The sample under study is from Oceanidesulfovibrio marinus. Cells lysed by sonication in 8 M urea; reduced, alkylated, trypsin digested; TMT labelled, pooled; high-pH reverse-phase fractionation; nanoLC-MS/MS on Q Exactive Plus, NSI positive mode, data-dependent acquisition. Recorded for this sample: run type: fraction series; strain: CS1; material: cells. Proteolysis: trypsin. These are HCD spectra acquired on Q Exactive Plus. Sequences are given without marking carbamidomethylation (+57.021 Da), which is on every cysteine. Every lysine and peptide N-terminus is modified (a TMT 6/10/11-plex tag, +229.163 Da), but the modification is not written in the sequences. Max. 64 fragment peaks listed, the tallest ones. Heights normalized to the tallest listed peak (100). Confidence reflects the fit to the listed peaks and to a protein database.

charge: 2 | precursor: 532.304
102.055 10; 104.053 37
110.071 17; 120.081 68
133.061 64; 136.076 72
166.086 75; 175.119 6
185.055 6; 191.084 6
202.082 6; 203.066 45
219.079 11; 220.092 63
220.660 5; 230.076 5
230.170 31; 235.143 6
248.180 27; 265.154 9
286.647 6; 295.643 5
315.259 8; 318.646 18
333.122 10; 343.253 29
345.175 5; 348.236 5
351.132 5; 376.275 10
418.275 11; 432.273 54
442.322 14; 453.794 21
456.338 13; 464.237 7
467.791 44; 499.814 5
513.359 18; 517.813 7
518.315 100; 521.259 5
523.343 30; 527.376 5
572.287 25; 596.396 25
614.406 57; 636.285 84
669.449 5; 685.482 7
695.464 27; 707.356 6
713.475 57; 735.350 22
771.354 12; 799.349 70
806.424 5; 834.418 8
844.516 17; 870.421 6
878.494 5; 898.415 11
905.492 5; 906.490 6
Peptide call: LVATVMSN
Match probability: 99%
Next best: none
Elemental formula: C43[13C]4H83N10[15N]O14S
Calculated monoisotopic mass: 1062.5946 Da
Bonds covered: 7 of 7
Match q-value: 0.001
Termini: one end was not made by the enzyme
Stretches of unproven order: none
Identified fragments: 133.061: y1; 220.092: y2; 351.132: y3; 343.253: b1; 442.322: b2; 513.359: b3; 614.406: b4; 713.475: b5; 844.516: b6; 202.082: y2-H2O; 203.066: y2-NH3; 333.122: y3-H2O; 596.396: b4-H2O; 695.464: b5-H2O; 315.259: a1; 685.482: a5; 104.053: imm(M); 230.170: tag ion